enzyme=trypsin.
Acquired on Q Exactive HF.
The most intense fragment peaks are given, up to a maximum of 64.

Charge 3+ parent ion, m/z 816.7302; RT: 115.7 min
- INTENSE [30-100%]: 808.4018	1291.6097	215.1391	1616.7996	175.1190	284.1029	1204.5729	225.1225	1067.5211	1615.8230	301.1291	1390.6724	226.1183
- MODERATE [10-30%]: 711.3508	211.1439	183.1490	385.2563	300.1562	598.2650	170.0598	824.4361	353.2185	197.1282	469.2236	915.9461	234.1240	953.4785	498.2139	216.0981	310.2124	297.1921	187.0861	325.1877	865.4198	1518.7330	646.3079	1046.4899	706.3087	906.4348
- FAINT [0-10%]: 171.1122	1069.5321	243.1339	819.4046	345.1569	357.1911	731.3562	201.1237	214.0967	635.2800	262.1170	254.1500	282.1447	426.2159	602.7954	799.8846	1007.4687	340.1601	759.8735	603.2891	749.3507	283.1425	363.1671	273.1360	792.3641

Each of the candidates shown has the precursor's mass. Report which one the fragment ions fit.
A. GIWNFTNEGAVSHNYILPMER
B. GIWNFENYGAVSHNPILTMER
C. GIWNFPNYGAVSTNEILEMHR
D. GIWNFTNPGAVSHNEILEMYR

D, sequence GIWNFTNPGAVSHNEILEMYR. Matched b and y ions by option: 7 for A, 5 for B, 5 for C and 21 for D.

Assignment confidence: secure
Marked peaks: 171.11: b(2), 175.12: y(1), 215.14: internal-EI-CO, 216.10: internal-TN, 225.12: internal-EI-H2O, 226.12: internal-PGA, 234.12: internal-NF-CO, 243.13: internal-EI, 262.12: internal-NF, 273.14: internal-WN-CO, 301.13: internal-WN, 325.19: internal-PGAV, 340.16: internal-NPGA, 345.16: internal-NFT-H2O, 357.19: b(3), 363.17: internal-NFT, 469.22: y(3), 598.27: y(4), 602.80: y(9)++, 646.31: y(10)++, 711.35: y(5), 731.36: y(12)++, 759.87: y(13)++, 799.88: y(14)-NH3++, 808.40: y(14)++, 824.44: y(6), 865.42: y(15)++, 915.95: y(16)++, 953.48: y(7), 1046.49: y(18)++, 1067.52: y(8), 1204.57: y(9), 1291.61: y(10), 1390.67: y(11), 1518.73: y(13)